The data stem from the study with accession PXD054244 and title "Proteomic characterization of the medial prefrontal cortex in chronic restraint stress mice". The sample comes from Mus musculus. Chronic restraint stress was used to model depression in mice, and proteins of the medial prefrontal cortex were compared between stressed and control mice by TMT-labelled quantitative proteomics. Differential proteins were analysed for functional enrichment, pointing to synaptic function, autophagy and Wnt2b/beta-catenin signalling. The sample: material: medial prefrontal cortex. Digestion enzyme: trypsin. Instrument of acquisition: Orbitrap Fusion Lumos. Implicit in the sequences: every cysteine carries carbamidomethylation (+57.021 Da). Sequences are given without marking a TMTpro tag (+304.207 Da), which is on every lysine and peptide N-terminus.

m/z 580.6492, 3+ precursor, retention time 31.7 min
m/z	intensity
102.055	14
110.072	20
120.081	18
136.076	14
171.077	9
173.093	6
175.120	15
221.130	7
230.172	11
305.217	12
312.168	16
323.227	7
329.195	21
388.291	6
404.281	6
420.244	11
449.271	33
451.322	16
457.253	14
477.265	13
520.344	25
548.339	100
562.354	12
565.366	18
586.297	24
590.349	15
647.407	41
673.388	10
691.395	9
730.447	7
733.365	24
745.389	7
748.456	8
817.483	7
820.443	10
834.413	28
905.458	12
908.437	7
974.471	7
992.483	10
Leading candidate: SGVVTSATFEQPGR (99%)
PTMs: only the fixed ones | Chemical formula: C69[13C]7H123N19[15N]2O25 | Bonds covered: 11 of 13 | Source protein: CDP-diacylglycerol--glycerol-3-phosphate 3-phosphatidyltransferase, mitochondrial (Pgs1, Q8BHF7) | Species: Mus musculus | Measured neutral mass: 1738.926 Da | Order taken from the database: S1-G2, P12-G13
Labelled peaks:
102.06: imm E
120.08: imm F
173.09: internal AT
175.12: y1
305.22: tag ion
312.17: y3-NH3
329.20: y3
449.27: b2
457.25: y4
520.34: a3
548.34: b3
586.30: y5
647.41: b4
730.45: b5-H2O
733.37: y6
748.46: b5
817.48: b6-H2O
834.41: y7
905.46: y8
974.47: y9-H2O
992.48: y9